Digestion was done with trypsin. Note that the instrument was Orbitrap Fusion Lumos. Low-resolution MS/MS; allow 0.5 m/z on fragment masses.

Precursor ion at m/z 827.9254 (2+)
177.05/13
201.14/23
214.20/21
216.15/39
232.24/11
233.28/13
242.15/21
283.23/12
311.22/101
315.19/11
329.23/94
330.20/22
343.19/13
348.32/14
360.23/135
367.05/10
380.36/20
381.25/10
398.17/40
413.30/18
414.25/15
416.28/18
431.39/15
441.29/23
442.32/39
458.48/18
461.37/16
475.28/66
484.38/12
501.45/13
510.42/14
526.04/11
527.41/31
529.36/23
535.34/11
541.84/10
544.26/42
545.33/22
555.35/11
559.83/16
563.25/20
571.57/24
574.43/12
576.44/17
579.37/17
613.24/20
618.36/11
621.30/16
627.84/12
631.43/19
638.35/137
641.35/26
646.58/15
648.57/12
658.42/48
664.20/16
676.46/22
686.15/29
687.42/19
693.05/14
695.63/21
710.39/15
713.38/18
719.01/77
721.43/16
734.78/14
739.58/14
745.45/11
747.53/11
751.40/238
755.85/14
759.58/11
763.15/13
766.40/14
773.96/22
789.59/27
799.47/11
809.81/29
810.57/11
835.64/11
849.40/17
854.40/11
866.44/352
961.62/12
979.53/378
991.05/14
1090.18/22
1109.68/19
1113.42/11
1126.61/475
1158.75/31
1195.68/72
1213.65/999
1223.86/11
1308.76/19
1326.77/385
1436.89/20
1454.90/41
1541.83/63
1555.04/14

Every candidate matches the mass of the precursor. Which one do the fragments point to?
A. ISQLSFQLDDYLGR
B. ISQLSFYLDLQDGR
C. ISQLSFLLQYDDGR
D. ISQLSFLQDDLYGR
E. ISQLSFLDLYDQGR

Candidate E, ISQLSFLDLYDQGR. Ion matches (b and y): 13 for A, 15 for B, 16 for C, 15 for D and 19 for E.

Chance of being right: 99%
Identified fragments:
b2+: 201.14
y2-H2O+: 214.20
b3-H2O+: 311.22
b3+: 329.23
y3+: 360.23
b4+: 442.32
y4+: 475.28
b5+: 529.36
y5+: 638.35
b6-H2O+: 658.42
b6+: 676.46
y12-H2O++: 719.01
y6+: 751.40
b7+: 789.59
y7+: 866.44
y8+: 979.53
y9+: 1126.61
y10-H2O+: 1195.68
y10+: 1213.65
y11+: 1326.77
y12-H2O+: 1436.89
y12+: 1454.90
y13+: 1541.83